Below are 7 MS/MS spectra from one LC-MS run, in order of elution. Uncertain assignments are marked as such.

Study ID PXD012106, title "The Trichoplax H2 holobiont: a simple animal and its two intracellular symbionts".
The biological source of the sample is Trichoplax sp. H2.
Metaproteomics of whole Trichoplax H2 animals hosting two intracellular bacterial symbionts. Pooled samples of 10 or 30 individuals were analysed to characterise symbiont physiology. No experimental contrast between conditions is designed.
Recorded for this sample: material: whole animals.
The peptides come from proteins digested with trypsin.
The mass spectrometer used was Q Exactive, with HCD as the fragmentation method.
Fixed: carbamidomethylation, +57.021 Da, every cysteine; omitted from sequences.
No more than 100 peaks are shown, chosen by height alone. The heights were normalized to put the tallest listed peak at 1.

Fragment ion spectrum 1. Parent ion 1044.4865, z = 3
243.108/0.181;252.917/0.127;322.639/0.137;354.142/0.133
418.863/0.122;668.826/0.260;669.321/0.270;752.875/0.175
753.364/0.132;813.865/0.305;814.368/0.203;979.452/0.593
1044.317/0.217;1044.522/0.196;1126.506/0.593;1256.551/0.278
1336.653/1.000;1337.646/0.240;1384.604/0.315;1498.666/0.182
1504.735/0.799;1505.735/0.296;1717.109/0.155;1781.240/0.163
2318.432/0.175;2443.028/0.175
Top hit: DTWGEREDGPIQNQPAPIFTNTGTSQDR at M+1 90%
Bond coverage: 7 of 27
Fragment ions:
m/z 243.108: int QN
m/z 668.826: y12^2+
m/z 752.875: y14^2+
m/z 813.865: b14^2+
m/z 814.368: b14^2+ isotope
m/z 979.452: y9
m/z 1126.506: y10
m/z 1256.551: b11
m/z 1336.653: y12
m/z 1337.646: y12 isotope
m/z 1384.604: b12
m/z 1498.666: b13
m/z 1504.735: y14
m/z 1505.735: y14 isotope

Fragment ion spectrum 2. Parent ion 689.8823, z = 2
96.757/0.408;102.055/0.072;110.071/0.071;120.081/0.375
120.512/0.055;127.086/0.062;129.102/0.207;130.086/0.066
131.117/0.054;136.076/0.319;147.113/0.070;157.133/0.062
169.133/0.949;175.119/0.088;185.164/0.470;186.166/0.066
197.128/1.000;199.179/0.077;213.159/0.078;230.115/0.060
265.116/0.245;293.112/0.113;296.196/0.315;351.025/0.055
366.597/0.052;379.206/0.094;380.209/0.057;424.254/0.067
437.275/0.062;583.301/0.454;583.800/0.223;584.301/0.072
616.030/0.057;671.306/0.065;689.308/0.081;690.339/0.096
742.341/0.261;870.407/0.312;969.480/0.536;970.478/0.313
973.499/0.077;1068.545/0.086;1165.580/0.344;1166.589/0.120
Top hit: IVPVVQAYEFGR at M+1 99%
Bond coverage: 8 of 11
Fragment ions:
m/z 102.055: immonium E
m/z 120.081: immonium F
m/z 136.076: immonium Y
m/z 169.133: int VP-28
m/z 175.119: y1
m/z 185.164: a2
m/z 186.166: a2 isotope
m/z 197.128: int VP
m/z 213.159: b2
m/z 265.116: int YE-28
m/z 293.112: int YE
m/z 296.196: int VPV
m/z 379.206: y3
m/z 424.254: int PVVQ
m/z 583.301: y10^2+
m/z 583.800: y10^2+ isotope
m/z 584.301: y10^2+ 2nd isotope
m/z 671.306: y5
m/z 742.341: y6
m/z 870.407: y7
m/z 969.480: y8
m/z 970.478: y8 isotope
m/z 1068.545: y9
m/z 1165.580: y10
m/z 1166.589: y10 isotope

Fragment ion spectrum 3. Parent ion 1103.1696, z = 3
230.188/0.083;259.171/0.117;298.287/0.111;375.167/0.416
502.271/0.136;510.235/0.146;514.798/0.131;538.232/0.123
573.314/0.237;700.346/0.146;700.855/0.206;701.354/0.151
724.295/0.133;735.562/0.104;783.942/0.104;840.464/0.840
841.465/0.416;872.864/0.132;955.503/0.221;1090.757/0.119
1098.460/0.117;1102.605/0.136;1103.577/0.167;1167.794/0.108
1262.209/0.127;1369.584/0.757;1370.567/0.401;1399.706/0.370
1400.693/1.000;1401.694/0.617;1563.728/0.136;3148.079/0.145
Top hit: DGPQTFNDNHSGVPNYYPNSFN[Deamidated]GPIANVNR at M+1 55%
Fragment ions:
m/z 375.167: int PNY
m/z 502.271: y4
m/z 538.232: int PNYY
m/z 573.314: y5
m/z 700.855: y13^2+
m/z 701.354: y13^2+ isotope
m/z 840.464: y8
m/z 841.465: y8 isotope
m/z 955.503: y9
m/z 1369.584: b13
m/z 1400.693: y13
m/z 1401.694: y13 isotope
m/z 1563.728: y14

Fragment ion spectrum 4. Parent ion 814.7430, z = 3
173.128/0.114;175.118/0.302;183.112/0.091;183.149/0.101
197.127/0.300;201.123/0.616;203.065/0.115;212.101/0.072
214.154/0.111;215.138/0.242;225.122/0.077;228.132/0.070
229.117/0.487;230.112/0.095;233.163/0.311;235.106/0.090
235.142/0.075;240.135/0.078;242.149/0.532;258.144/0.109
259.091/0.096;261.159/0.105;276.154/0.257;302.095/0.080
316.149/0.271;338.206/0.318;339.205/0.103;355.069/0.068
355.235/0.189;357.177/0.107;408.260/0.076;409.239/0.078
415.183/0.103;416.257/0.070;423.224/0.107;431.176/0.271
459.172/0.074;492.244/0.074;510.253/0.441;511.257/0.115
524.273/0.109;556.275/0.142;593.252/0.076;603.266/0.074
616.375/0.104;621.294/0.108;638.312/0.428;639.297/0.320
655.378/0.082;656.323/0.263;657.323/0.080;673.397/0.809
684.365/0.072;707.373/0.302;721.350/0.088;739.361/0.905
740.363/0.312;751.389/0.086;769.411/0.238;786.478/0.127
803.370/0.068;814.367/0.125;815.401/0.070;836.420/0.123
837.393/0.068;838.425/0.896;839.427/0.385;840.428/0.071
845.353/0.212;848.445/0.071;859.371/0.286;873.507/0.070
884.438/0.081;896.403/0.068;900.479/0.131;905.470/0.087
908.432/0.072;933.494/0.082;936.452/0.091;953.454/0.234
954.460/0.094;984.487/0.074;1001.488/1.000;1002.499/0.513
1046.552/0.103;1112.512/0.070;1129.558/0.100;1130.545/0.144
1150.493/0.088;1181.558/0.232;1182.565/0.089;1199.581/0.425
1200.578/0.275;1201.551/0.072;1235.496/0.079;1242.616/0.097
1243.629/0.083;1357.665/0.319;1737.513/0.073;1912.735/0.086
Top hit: QLLADDIDSLDLQYVTQSFEK at M+1 99%
Bond coverage: 15 of 20
Fragment ions:
m/z 173.128: int SL-28
m/z 183.112: int SL-18
m/z 201.123: int SL
m/z 203.065: int DS
m/z 212.101: int TQ-18
m/z 214.154: a2
m/z 225.122: b2-17
m/z 229.117: int DI
m/z 230.112: int TQ
m/z 235.106: int SF
m/z 242.149: b2
m/z 258.144: y2-18
m/z 276.154: y2
m/z 302.095: int ADD
m/z 316.149: int IDS
m/z 338.206: b3-17
m/z 355.235: b3
m/z 357.177: int DLQ
m/z 408.260: b4-18
m/z 409.239: b4-17
m/z 415.183: int LADD
m/z 423.224: y3
m/z 431.176: int DIDS
m/z 459.172: int DDID
m/z 492.244: y4-18
m/z 510.253: y4
m/z 511.257: y4 isotope
m/z 524.273: b5-17
m/z 556.275: y9-18^2+
m/z 621.294: y5-17
m/z 638.312: y5
m/z 639.297: b6-17
m/z 656.323: b6
m/z 657.323: b6 isotope
m/z 721.350: y6-18
m/z 739.361: y6
m/z 740.363: y6 isotope
m/z 751.389: b7-18
m/z 769.411: b7
m/z 838.425: y7
m/z 839.427: y7 isotope
m/z 840.428: y7 2nd isotope
m/z 884.438: b8
m/z 953.454: b9-18
m/z 954.460: b9-18 isotope
m/z 1001.488: y8
m/z 1002.499: y8 isotope
m/z 1112.512: y9-17
m/z 1129.558: y9
m/z 1181.558: b11-18
m/z 1182.565: b11-18 isotope
m/z 1199.581: b11
m/z 1200.578: b11 isotope
m/z 1242.616: y10
m/z 1243.629: y10 isotope
m/z 1357.665: y11

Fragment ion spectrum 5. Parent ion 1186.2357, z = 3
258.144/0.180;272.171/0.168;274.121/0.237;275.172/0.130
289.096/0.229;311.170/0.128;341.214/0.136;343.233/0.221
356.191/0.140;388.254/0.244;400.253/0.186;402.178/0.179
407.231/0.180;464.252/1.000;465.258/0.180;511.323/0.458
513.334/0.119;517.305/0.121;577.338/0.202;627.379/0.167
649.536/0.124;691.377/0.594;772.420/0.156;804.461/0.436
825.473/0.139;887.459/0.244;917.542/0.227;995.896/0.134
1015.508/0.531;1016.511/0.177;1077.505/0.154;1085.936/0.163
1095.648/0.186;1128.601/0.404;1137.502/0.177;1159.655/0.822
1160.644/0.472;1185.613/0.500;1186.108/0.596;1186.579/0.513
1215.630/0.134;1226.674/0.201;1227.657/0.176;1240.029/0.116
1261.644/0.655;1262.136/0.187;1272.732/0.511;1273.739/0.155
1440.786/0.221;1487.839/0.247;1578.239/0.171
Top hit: LCQPDNIHVCDGSEEENATLINQLLNIGM[Oxidation]IK at M+2 60% / LCQPDNIHVCDGSEEEN[Deamidated]ATLINQLLNIGM[Oxidation]IK at M+1 30%
Fragment ions, taking the likeliest candidate:
m/z 274.121: b2
m/z 341.214: int LIN
m/z 343.233: y3-64
m/z 356.191: int INQ
m/z 400.253: y4-64
m/z 402.178: b3
m/z 407.231: y3
m/z 464.252: y4
m/z 465.258: y4 isotope
m/z 513.334: y5-64
m/z 577.338: y5
m/z 627.379: y6-64
m/z 691.377: y6
m/z 804.461: y7
m/z 917.542: y8
m/z 1077.505: b9
m/z 1095.648: y10-64
m/z 1159.655: y10
m/z 1272.732: y11
m/z 1273.739: y11 isotope

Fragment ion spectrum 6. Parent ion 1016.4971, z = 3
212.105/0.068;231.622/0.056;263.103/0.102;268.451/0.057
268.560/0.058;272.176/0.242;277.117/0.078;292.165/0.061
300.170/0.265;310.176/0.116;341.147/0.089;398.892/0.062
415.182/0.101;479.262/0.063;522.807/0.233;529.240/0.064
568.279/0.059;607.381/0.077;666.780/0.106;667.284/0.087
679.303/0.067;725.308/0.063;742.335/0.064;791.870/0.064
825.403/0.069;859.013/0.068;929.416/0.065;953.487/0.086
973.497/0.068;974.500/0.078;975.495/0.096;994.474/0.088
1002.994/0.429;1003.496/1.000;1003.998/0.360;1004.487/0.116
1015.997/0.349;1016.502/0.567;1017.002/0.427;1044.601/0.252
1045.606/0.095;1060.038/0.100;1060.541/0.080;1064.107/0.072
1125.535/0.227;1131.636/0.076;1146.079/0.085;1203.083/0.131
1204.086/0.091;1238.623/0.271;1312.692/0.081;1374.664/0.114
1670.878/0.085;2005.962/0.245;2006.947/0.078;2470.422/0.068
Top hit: LWGGDLNGDIPTTDFN[Deamidated]EILHDDLALYK at M+1 85% / LWGGDLN[Deamidated]GDIPTTDFNEILHDDLALYK at M+1 5%
Bond coverage: 9 of 26
Fragment ions, taking the likeliest candidate:
m/z 263.103: int DF
m/z 272.176: a2
m/z 292.165: y2-18
m/z 300.170: b2
m/z 310.176: y2
m/z 415.182: int PTTD
m/z 479.262: int ILHD
m/z 529.240: b5
m/z 607.381: y5
m/z 974.500: y8
m/z 975.495: y8 isotope
m/z 994.474: y17-18^2+
m/z 1003.496: y17^2+
m/z 1003.998: y17^2+ isotope
m/z 1060.038: y18^2+
m/z 1060.541: y18^2+ isotope
m/z 1146.079: y20^2+
m/z 1203.083: y21^2+
m/z 1312.692: y11-17
m/z 2005.962: y17

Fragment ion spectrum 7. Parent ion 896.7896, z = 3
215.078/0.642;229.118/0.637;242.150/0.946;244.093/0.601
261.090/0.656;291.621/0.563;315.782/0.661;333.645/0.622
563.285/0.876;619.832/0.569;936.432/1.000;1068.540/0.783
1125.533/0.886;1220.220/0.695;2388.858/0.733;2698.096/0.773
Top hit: IQADYHNLIGITAELVDVMEDSIK at M+1 60%
Fragment ions:
m/z 242.150: b2
m/z 563.285: b10^2+
m/z 619.832: b11^2+
m/z 936.432: y8
m/z 1068.540: b9